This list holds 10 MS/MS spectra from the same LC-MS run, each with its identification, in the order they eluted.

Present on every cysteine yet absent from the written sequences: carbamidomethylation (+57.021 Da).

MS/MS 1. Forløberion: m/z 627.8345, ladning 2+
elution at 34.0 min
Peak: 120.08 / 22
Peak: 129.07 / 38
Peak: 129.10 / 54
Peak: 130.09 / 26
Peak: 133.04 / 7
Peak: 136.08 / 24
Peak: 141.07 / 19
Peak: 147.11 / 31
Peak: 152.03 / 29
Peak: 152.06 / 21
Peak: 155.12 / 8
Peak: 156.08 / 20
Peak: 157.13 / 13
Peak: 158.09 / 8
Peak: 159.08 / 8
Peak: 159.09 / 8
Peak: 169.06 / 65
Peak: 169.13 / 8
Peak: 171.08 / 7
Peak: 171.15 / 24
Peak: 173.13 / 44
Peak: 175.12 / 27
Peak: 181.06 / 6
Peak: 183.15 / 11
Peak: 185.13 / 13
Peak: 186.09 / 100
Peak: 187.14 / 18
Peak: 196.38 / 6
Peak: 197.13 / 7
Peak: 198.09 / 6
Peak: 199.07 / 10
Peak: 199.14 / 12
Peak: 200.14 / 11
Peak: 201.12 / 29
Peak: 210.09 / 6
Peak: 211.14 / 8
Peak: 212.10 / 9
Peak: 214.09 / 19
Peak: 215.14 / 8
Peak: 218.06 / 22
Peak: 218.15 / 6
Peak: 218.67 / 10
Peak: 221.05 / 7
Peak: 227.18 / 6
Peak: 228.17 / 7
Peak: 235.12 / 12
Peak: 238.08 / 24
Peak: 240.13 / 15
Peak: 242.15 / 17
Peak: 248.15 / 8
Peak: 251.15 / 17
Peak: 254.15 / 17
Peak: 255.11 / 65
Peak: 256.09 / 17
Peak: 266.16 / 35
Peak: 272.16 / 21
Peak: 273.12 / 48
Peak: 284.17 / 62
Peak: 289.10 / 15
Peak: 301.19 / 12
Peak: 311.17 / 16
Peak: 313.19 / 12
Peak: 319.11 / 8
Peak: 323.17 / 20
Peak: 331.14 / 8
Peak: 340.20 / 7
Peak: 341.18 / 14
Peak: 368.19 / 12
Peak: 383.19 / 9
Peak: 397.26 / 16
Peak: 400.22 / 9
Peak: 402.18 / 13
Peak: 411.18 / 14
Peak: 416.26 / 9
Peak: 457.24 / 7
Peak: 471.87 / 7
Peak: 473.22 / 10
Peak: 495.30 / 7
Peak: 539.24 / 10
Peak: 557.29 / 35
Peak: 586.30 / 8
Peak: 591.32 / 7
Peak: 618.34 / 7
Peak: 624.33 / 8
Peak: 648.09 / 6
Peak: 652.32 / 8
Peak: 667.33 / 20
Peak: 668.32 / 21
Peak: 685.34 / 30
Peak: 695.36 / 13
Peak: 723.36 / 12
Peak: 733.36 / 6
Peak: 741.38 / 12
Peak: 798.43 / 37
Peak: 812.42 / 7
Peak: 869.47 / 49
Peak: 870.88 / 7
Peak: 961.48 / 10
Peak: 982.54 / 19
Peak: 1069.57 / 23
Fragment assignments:
y1	147.11
y2	284.17
y3	397.26
y4	557.29
y5	685.34
y6	798.43
y7	869.47
y8	982.54
y9	1069.57
b2	186.09
b3	273.12
b5	457.24
y1-H2O	129.10
y1-NH3	130.09
y2-H2O	266.16
y5-NH3	668.32
b2-NH3	169.06
b3-H2O	255.11
b3-NH3	256.09
b4-H2O	368.19
a2	158.09
internal SLA-H2O	254.15
internal SLA	272.16
internal AIQ	313.19
internal IQC	402.18
internal CLH	411.18
internal AIQC	473.22
internal QCLH	539.24
imm(C(cam))	133.04
Possible peptides:
#1 GQSLAIQCLHK	0.99
Modified residues: only the fixed ones | Monoisotopic mass: 1253.6550 Da | Order not shown by the fragments: G1-Q2

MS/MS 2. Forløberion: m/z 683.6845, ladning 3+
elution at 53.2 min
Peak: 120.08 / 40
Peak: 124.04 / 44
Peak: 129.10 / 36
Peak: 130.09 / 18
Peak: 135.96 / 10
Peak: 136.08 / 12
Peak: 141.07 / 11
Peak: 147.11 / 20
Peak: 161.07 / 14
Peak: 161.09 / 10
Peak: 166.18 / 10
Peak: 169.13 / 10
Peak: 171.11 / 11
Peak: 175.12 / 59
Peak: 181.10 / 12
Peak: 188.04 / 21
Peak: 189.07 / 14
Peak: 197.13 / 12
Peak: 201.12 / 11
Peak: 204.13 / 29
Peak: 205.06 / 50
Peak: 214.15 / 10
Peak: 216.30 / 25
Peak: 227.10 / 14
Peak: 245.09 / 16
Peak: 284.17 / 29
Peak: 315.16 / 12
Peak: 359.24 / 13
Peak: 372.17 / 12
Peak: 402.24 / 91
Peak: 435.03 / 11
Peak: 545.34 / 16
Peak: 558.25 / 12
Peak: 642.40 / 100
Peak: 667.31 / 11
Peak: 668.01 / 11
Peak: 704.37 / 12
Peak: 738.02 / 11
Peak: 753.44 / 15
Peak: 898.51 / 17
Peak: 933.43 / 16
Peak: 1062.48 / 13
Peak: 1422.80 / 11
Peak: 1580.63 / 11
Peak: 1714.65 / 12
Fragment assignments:
y1	175.12
y3	359.24
y5	545.34
y6	642.40
y9	898.51
b3	372.17
b4	558.25
imm(F)	120.08
Possible peptides:
#1 FSHWHQISQGAQPSVAIR	0.90
Modified residues: none | Monoisotopic mass: 2048.0340 Da | Order not shown by the fragments: F1-H3, H5-Q9, G10-Q12, S14-V15, A16-I17

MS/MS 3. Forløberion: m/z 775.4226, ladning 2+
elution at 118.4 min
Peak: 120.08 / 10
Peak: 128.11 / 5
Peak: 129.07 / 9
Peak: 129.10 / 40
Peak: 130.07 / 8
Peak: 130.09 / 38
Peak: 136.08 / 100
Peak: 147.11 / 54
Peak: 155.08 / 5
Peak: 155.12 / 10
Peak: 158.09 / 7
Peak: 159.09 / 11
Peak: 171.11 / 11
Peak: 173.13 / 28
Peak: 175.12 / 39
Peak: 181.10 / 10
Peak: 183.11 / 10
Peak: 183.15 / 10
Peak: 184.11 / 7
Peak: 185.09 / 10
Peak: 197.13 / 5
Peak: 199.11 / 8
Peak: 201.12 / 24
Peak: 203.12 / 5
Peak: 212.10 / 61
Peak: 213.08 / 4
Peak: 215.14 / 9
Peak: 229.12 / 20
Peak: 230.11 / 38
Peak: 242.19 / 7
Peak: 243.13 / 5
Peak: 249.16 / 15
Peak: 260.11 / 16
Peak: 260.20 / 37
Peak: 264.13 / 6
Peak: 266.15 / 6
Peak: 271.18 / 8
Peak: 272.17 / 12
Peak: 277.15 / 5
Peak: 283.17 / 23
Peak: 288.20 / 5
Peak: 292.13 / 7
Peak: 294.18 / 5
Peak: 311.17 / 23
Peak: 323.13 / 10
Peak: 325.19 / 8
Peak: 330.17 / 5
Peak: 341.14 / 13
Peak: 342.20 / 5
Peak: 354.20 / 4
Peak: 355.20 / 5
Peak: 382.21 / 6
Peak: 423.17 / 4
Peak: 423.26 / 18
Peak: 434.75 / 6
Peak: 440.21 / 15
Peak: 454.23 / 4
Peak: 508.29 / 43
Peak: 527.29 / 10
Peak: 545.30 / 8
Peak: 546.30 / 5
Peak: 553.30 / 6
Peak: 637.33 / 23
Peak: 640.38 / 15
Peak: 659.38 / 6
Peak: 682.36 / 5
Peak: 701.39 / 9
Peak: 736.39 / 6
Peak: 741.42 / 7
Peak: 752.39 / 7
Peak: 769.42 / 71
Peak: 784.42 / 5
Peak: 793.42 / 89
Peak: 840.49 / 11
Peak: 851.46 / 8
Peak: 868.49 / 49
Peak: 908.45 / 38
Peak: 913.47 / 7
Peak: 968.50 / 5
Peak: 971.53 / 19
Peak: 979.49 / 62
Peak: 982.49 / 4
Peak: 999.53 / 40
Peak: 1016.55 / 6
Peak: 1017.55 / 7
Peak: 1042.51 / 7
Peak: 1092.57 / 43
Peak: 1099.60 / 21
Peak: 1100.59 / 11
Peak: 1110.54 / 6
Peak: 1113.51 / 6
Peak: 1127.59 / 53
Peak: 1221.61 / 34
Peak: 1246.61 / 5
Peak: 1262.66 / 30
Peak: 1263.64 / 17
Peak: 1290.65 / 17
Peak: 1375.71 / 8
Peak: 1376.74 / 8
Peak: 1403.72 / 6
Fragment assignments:
y1	147.11
y2	260.20
y3	423.26
y5	682.36
b4	527.29
b5	640.38
b6	769.42
b7	868.49
b7++	434.75
b8	999.53
b9	1127.59
b10	1290.65
b11	1403.72
y1-H2O	129.10
y1-NH3	130.09
y2-H2O	242.19
y11-H2O	1375.71
b6-NH3	752.39
b7-NH3	851.46
b8-NH3	982.49
a6	741.42
a7	840.49
a8	971.53
a9	1099.60
a10	1262.66
internal IEV	342.20
internal MQY	423.17
imm(Y)	136.08
Possible peptides:
#1 REQLIEVMQYLK	0.99
Modified residues: none | Monoisotopic mass: 1548.8334 Da | Order not shown by the fragments: R1-L4
Another precursor seems to contribute: GATVELADGVEGYLR, 2+, precursor 775.40. Ions: b2 129.07, y1 175.12, b3 230.11, y2 288.20, y4 508.29, y5 637.33, y7 793.42, y8 908.45, y9 979.49, b11 1042.51, y10 1092.57, y11 1221.61

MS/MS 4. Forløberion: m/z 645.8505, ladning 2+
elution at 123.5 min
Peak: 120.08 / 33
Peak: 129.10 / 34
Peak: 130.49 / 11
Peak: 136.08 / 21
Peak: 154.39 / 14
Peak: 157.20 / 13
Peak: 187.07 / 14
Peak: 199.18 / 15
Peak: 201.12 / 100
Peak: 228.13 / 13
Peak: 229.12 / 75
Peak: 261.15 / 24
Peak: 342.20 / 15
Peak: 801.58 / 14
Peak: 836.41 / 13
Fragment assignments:
y2	261.15
y7	836.41
b2	229.12
b3	342.20
y1-H2O	129.10
a2	201.12
internal GE	187.07
imm(F)	120.08
Possible peptides:
#1 DIILGEEFINK	0.90
Modified residues: none | Monoisotopic mass: 1289.6867 Da | Order not shown by the fragments: D1-I2, G5-I9, N10-K11

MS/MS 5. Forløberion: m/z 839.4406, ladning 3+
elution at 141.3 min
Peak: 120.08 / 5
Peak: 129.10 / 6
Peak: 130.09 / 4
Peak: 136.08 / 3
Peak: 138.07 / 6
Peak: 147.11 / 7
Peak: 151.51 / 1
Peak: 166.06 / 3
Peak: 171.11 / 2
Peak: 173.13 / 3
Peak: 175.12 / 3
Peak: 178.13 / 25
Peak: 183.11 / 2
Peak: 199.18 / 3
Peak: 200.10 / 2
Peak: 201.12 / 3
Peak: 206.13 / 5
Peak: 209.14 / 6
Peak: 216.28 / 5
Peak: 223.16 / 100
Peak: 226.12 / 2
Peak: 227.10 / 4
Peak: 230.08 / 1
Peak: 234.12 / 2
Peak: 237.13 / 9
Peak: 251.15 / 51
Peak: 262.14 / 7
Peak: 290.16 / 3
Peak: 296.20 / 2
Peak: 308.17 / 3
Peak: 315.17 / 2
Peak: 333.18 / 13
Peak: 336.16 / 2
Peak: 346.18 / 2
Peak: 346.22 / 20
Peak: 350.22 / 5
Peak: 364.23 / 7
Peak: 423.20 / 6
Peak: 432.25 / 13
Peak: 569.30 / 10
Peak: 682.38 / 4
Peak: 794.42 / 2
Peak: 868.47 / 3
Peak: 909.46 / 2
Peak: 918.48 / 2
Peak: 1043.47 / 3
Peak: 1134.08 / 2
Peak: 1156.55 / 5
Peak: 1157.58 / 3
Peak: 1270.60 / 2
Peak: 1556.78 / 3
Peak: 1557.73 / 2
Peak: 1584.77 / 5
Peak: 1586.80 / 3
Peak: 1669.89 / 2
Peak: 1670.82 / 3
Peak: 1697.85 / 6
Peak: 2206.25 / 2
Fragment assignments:
y1	147.11
y2	262.14
y3	333.18
y4	432.25
y5	569.30
y6	682.38
y8	868.47
b2	251.15
b3	364.23
y1-H2O	129.10
y1-NH3	130.09
y3-H2O	315.17
b3-H2O	346.22
b16-NH3++	909.46
a2	223.16
internal VA	171.11
internal IS-CO	173.13
internal IS-H2O	183.11
internal IS	201.12
internal HV-CO	209.14
internal HV	237.13
internal HVA	308.17
internal VLH	350.22
internal HVAD	423.20
Possible peptides:
#1 HIISINDLNRDDLESVLHVADK	0.90
Modified residues: none | Monoisotopic mass: 2515.3031 Da | Order not shown by the fragments: H1-I2, S4-E14, S15-V16

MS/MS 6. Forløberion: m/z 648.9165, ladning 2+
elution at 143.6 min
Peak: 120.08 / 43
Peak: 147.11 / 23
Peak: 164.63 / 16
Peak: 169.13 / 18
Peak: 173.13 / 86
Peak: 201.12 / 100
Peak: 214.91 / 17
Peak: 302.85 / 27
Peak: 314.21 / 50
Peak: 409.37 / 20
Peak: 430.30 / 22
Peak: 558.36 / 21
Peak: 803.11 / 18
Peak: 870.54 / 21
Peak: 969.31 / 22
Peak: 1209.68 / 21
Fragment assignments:
y1	147.11
y4	430.30
y5	558.36
y8	870.54
b2	201.12
b3	314.21
a2	173.13
Possible peptides:
#1 SLLLLQAQGLIK	0.99
Modified residues: none | Monoisotopic mass: 1295.8177 Da | Order not shown by the fragments: S1-L2, L5-A7, G9-I11

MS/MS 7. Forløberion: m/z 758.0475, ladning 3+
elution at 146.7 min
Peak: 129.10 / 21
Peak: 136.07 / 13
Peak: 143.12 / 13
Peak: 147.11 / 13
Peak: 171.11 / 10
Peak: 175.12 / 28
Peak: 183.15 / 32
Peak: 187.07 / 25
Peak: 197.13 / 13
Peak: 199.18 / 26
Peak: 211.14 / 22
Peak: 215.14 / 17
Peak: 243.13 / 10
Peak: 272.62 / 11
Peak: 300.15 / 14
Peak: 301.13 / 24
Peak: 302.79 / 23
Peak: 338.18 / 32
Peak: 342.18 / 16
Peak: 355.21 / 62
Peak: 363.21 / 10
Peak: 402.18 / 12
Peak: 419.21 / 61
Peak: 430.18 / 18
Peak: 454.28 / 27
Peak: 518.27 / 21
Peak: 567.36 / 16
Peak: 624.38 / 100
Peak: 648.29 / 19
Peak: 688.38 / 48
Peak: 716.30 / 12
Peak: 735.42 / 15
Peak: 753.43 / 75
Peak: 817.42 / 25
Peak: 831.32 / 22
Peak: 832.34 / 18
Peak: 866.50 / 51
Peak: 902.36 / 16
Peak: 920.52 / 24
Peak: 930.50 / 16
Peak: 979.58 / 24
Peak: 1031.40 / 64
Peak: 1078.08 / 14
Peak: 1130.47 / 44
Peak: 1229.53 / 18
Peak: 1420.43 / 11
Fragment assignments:
y1	175.12
y3	419.21
y4	518.27
y6	688.38
y7	817.42
y8	930.50
b2	301.13
b3	430.18
b6	716.30
b7	831.32
b8	902.36
b9	1031.40
b10	1130.47
b11	1229.53
y3-CH4SO	355.21
y4-CH4SO	454.28
y5-CH4SO	567.36
y6-CH4SO	624.38
y7-CH4SO	753.43
y8-CH4SO	866.50
a3	402.18
internal AEV	300.15
imm(Y)	136.07
Possible peptides:
#1 YHENTADAEVVLIEGLVPM(ox)R	0.99
Modified residues: oxidation on M19 | Monoisotopic mass: 2271.1205 Da | Order not shown by the fragments: Y1-H2, N4-A6, G15-L16, P18-M19

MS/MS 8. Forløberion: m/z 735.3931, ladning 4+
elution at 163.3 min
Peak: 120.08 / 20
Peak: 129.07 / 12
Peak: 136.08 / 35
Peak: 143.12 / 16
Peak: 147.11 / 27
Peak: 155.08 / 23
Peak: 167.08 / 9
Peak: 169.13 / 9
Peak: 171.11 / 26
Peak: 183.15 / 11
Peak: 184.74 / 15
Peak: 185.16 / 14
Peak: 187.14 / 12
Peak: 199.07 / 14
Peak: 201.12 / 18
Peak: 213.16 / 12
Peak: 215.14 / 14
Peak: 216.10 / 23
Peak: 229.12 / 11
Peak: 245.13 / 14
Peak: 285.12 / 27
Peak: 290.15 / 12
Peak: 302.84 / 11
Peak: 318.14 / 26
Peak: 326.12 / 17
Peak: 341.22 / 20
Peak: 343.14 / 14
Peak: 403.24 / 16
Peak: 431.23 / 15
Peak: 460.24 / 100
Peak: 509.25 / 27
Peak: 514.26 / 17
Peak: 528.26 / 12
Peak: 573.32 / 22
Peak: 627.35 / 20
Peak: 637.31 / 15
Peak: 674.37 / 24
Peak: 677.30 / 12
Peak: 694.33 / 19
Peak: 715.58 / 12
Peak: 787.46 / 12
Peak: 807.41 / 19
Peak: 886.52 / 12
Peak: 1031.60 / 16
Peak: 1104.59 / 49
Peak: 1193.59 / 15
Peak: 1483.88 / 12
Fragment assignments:
y1	147.11
y4	460.24
y5	573.32
y6	674.37
y7	787.46
y10	1104.59
b5	509.25
b6	637.31
b7	694.33
b8	807.41
b12	1193.59
b7-NH3	677.30
internal GL-CO	143.12
internal PG	155.08
internal GL	171.11
internal LT-CO	187.14
internal LS	201.12
internal LT	215.14
internal SQ	216.10
internal DL	229.12
internal PGY	318.14
internal LPGY	431.23
imm(Y)	136.08
Possible peptides:
#1 GHSNIQGLTDLGLLSQSLPGYLTLPSEK	0.90
Modified residues: none | Monoisotopic mass: 2937.5448 Da | Order not shown by the fragments: G1-I5, T9-G12, L13-L18, P19-Y21, P25-E27

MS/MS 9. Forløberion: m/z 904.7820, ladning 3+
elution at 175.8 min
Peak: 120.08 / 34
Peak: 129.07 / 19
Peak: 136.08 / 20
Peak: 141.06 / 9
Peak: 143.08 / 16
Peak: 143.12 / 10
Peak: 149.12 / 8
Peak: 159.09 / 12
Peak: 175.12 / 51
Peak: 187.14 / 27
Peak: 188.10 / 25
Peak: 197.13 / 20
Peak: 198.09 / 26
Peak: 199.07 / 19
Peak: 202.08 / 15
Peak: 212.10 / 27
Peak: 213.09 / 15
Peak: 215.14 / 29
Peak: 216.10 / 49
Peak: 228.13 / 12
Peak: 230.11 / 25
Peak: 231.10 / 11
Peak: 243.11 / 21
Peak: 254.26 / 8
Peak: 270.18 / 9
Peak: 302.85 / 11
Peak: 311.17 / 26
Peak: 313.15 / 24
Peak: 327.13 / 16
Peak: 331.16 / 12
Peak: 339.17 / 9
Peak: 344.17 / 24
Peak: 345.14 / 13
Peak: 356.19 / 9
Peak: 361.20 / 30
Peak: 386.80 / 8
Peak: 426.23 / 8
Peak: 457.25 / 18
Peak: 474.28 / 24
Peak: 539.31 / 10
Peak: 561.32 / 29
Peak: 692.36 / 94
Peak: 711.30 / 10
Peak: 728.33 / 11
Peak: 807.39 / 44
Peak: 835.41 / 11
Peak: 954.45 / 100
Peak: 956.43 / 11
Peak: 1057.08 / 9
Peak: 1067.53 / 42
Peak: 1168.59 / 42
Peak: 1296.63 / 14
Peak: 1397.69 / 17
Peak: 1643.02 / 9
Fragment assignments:
y1	175.12
y2	361.20
y3	474.28
y4	561.32
y5	692.36
y6	807.39
y7	954.45
y8	1067.53
y9	1168.59
y10	1296.63
y11	1397.69
b2	216.10
b3	345.14
y2-NH3	344.17
b2-H2O	198.09
b2-NH3	199.07
b3-H2O	327.13
b7-H2O	728.33
a2	188.10
internal GA	129.07
internal LT-CO	187.14
internal LT-H2O	197.13
internal SN	202.08
internal TQ-H2O	212.10
internal TE-H2O	213.09
internal LT	215.14
internal TQ	230.11
internal TE	231.10
internal GAN	243.11
internal TQT-H2O	313.15
internal TQT	331.16
internal LGAN	356.19
imm(F)	120.08
imm(W)	159.09
Possible peptides:
#1 NTESNSLGANLTLTQTIFDMSLWR	0.99
Modified residues: none | Monoisotopic mass: 2711.3225 Da | Order not shown by the fragments: N1-T2, S4-L13

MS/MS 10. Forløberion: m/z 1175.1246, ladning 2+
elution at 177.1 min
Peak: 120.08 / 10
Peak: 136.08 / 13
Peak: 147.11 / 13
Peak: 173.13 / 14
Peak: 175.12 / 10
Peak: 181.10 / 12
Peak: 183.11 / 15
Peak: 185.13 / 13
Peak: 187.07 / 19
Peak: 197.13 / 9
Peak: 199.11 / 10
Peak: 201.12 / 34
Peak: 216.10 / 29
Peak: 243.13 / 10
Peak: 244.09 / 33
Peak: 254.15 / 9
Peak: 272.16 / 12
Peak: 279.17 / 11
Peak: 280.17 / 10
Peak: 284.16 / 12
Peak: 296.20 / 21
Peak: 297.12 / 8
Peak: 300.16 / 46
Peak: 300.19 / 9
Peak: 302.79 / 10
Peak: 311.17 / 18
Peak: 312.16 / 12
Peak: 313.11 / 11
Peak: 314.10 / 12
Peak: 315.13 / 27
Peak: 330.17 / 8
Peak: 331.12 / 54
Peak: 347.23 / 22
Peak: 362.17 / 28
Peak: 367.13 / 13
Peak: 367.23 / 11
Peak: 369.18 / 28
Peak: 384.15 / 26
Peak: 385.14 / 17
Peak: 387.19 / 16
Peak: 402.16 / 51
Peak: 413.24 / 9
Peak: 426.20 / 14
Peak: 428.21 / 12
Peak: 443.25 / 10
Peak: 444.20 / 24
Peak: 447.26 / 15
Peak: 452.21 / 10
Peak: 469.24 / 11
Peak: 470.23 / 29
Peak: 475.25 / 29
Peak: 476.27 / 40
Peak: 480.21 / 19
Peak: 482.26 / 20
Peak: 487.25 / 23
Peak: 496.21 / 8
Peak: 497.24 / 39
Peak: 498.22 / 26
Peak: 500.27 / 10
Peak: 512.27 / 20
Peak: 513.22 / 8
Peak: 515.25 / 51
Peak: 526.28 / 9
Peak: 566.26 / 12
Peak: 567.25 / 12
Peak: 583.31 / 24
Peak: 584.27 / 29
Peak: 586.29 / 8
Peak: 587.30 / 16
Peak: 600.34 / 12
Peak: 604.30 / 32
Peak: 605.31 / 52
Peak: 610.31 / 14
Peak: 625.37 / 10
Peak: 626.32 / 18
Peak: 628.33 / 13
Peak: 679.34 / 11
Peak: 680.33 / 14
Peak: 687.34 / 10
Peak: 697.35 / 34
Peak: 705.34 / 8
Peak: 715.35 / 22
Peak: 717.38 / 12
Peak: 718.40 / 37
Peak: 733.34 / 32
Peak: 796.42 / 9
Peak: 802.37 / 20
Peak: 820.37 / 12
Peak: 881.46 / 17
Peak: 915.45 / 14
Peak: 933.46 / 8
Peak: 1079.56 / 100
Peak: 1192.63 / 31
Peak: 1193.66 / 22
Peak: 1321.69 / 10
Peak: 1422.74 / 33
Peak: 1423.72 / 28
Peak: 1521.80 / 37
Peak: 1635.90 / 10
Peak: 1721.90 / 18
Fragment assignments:
y1	147.11
y3	347.23
y4	476.27
y5	605.31
y6	718.40
y7	881.46
y9	1079.56
y10	1192.63
y11	1321.69
y12	1422.74
y13	1521.80
b2	201.12
b4	444.20
b5	515.25
b6	628.33
y5-H2O	587.30
b2-H2O	183.11
b3-H2O	311.17
b3-NH3	312.16
b4-H2O	426.20
b5-H2O	497.24
b5-NH3	498.22
b6-H2O	610.31
b7-H2O	697.35
a2	173.13
a5	487.25
a6	600.34
internal ALS-H2O	254.15
internal ALS	272.16
internal DAL	300.16
internal SIV	300.19
internal SQD-H2O	313.11
internal QDA	315.13
internal VTE	330.17
internal SQD	331.12
internal PTY	362.17
internal DALS	387.19
internal SQDA	402.16
internal QDAL	428.21
internal IVTE	443.25
internal LPTY	475.25
internal PTYLEE	733.34
imm(Y)	136.08
Possible peptides:
#1 LSQDALSIVTELPTYLEESIK	0.99
Modified residues: none | Monoisotopic mass: 2348.2363 Da | Order not shown by the fragments: L1-S2, Q3-D4, S7-I8, P13-T14, S19-I20

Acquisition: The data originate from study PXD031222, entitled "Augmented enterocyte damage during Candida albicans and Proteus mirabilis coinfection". Species in the dataset: Candida albicans and Proteus mirabilis HI4320. Sample conditions: strain: HI4320; medium: KBM cell culture medium; treatment: none (unconditioned medium); time: 5 h. The protease here was trypsin. The instrument used was Q Exactive HF.